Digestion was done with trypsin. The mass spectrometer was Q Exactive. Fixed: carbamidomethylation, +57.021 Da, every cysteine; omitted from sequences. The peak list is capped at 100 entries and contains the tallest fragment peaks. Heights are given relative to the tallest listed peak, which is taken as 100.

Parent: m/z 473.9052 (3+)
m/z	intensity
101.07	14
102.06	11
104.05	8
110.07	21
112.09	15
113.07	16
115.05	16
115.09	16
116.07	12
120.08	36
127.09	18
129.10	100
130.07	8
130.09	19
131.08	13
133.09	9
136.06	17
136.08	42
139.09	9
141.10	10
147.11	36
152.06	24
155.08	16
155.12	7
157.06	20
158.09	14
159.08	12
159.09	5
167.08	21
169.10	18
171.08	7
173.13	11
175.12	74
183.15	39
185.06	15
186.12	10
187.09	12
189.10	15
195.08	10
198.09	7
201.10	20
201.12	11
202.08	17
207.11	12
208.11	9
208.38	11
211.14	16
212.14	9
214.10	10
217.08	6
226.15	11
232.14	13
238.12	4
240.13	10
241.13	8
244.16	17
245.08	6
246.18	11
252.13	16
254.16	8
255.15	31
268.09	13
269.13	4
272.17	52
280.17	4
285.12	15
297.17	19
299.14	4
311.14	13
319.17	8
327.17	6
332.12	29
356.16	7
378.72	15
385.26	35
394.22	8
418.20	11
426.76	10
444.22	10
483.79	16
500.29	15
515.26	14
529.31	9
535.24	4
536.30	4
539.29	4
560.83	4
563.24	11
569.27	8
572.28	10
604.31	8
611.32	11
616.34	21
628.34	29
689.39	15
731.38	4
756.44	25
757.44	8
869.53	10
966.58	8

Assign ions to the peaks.
175.12,y(1) +R
272.17,y(2) +P
385.26,y(3) +I
500.29,y(4) +D
628.34,y(5) +Q
756.44,y(6) +K
378.72,y(6)^2
869.53,y(7) +I
966.58,y(8) +P
483.79,y(8)^2
202.08,b(2) +SN
158.09,y(1)-NH3
254.16,y(2)-H2O
255.15,y(2)-NH3
611.32,y(5)-NH3
560.83,y(10)-H3PO4^2
185.06,b(2)-NH3
285.12,b(3)-H3PO4
356.16,b(4)-H3PO4
101.07,imm Q
112.09,imm R-NH3

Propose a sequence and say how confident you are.
SNT(+79.97)APIKQDIPR (very strong, 99%)

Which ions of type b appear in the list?
b2.

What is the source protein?
DUF726 domain-containing protein (NCU02065, Q7SEZ8), residues 856 to 867.

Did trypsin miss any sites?
1, after K7.

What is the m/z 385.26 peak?
The m/z 385.26 peak is y(3), meaning the last 3 residues (IPR), charge 1+.